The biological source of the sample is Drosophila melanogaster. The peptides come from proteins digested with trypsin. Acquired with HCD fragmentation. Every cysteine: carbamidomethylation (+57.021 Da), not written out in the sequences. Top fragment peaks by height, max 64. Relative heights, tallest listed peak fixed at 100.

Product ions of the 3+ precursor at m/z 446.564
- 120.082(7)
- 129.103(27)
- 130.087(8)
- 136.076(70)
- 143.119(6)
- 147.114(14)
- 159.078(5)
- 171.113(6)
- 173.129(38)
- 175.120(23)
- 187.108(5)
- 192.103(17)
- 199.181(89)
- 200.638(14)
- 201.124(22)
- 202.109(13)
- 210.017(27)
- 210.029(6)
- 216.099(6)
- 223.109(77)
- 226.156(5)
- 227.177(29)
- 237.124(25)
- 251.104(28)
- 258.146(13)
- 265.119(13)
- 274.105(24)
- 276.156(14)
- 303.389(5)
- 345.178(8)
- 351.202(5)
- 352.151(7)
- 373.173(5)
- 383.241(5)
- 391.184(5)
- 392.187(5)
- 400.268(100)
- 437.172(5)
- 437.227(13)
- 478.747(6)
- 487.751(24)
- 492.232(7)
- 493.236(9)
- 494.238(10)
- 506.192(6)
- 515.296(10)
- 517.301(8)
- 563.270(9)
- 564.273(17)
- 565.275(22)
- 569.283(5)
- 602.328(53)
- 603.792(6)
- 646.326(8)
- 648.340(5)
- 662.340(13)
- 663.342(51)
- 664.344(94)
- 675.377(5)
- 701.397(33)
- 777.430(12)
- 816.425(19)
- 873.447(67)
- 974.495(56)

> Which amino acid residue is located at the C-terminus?
Arginine, R.

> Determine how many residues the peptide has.
Residues: 12.

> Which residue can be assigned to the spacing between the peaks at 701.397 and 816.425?
Spacing 115.028 -> aspartate (D), residue mass 115.027.

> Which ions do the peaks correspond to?
y(3) at 400.268, int(SY-CO) at 223.109, immonium Y at 136.076, y(8) at 873.447, y(9) at 974.495, y(5) at 602.328, a(2) at 173.129, y(6) at 701.397, int(SY) at 251.104, int(YT-CO) at 237.124, int(TGD) at 274.105, y(9)++ at 487.751, y(1) at 175.120, b(2) at 201.124, y(7) at 816.425, y(3)++ at 200.638, y(8)++ at 437.227, int(YT) at 265.119, y(4) at 515.296, int(SYT) at 352.151, y(11)-H2O++ at 603.792, y(9)-H2O++ at 478.747, int(YTGD) at 437.172, y(6)++ at 351.202, int(PK) at 226.156, int(TG) at 159.078, int(VS) at 187.108, y(10)++ at 569.283, int(TGDV) at 373.173, y(3)-NH3 at 383.241

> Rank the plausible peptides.
ISYTGDVSDPKR
Posterior probability: 99%